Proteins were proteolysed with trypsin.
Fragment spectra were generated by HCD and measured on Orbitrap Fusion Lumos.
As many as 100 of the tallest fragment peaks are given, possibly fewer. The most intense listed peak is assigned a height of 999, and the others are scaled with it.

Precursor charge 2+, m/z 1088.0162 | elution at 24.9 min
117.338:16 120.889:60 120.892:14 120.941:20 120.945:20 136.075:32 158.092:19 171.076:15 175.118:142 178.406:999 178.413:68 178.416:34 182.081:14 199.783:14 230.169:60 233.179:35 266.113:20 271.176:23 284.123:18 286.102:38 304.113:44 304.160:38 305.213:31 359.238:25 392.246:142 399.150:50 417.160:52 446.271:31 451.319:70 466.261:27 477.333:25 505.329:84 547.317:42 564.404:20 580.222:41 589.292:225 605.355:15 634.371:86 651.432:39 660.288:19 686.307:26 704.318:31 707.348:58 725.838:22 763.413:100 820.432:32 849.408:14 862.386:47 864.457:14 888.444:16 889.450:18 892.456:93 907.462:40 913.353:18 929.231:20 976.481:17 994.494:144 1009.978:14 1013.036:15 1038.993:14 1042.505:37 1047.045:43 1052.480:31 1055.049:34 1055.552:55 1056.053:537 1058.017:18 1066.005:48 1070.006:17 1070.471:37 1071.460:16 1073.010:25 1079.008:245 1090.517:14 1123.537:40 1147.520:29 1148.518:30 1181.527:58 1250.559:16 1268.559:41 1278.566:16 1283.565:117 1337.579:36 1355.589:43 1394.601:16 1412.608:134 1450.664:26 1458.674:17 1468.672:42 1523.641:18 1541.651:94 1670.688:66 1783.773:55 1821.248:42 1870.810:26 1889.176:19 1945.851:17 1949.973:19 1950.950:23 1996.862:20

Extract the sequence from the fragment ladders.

The 2+ precursor at m/z 1088.0162 corresponds to a neutral mass of 2174.018 Da.

The y ladder begins at 19.018 (water plus a proton) and is read from the C-terminus:
y1 175.118: +156.100 = R
y3 359.238: +184.120 = a gap that could be A + L/I
y4 446.271: +87.033 = S
y5 547.317: +101.046 = T
y6 707.348: +160.031 = C(+57.02)
y7 820.432: +113.084 = L/I
y8 907.462: +87.030 = S
y9 994.494: +87.032 = S
y10 1123.537: +129.043 = E
y11 1283.565: +160.028 = C(+57.02)
y12 1412.608: +129.043 = E
y13 1541.651: +129.043 = E
y14 1670.688: +129.037 = E
y15 1783.773: +113.085 = L/I
Last y ion to MH+: 391.25 = S with the terminal +304.21

b series from the N-terminal end, starting value H+ (1.007):
b1 392.246: +391.239 = S with the terminal +304.21
b2 505.329: +113.083 = L/I
b3 634.371: +129.042 = E
b4 763.413: +129.042 = E
b5 892.456: +129.043 = E
b6 1052.480: +160.024 = C(+57.02)
b7 1181.527: +129.047 = E
b8 1268.559: +87.032 = S
b9 1355.589: +87.030 = S
b10 1468.672: +113.083 = L/I

Partial sequence: [TMTpro]-SLEEEC[Carbamidomethyl]ESSLC[Carbamidomethyl]TS{184.120}R. Mass does not tell L from I, so L stands for either.

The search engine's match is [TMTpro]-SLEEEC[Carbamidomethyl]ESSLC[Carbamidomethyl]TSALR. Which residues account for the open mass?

- AL: calculated 184.121, observed 184.120
The whole peptide comes to 2174.016 Da, against 2174.018 measured.

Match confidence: firm, 99%
Annotated peaks:
175.118 y1
359.238 y3
446.271 y4
547.317 y5
707.348 y6
820.432 y7
907.462 y8
994.494 y9
1123.537 y10
1283.565 y11
1412.608 y12
1541.651 y13
1670.688 y14
1783.773 y15
392.246 b1
505.329 b2
634.371 b3
763.413 b4
892.456 b5
1052.480 b6
1181.527 b7
1268.559 b8
1355.589 b9
1468.672 b10
158.092 y1-17
271.176 y2-17
889.450 y8-18
976.481 y9-18
1394.601 y12-18
1523.641 y13-18
1337.579 b9-18
1450.664 b10-18
477.333 a2
864.457 a5
1079.008 parent-18(2+)
286.102 int. ESS-18
304.113 int. ESS
305.213 whole tag